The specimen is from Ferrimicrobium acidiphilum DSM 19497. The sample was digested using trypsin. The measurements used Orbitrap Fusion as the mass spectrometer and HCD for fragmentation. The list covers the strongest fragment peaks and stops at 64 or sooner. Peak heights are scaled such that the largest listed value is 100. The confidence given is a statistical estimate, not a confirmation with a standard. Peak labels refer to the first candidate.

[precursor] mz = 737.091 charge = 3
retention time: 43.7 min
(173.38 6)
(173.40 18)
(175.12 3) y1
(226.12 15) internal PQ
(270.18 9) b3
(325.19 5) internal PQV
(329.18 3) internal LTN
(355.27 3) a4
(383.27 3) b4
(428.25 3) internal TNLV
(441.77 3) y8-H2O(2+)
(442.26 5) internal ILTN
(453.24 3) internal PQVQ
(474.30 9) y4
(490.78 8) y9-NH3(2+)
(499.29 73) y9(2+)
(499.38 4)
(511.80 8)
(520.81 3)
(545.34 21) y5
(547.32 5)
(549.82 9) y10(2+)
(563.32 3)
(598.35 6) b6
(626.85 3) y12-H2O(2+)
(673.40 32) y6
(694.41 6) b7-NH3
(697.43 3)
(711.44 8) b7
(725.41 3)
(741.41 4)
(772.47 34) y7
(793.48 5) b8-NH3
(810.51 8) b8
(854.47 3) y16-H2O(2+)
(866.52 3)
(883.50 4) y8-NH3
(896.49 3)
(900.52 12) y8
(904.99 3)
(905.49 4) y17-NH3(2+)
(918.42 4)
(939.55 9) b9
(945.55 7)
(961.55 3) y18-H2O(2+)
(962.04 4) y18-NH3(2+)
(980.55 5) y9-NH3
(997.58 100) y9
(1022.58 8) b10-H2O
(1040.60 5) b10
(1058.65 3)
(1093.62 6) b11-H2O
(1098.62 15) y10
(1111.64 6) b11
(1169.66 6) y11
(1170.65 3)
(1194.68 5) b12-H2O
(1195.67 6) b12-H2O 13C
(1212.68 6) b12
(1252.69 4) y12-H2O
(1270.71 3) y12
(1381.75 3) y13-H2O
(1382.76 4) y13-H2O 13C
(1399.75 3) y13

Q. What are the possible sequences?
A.
1. VGILTNLVETATPQVQASVLR	high, 99%

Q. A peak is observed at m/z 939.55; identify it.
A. The peak at m/z 939.55 is b9: the first 9 residues (VGILTNLVE), charge 1+.

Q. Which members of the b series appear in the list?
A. b3, b4, b6, b7, b8, b9, b10, b11 and b12.

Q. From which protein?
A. Glutamyl-tRNA(Gln) amidotransferase subunit A (gatA1, A0A0D8FW34), residues 263 to 283.

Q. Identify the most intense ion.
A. At m/z 997.58: y9, corresponding to the last 9 residues (PQVQASVLR), charge 1+.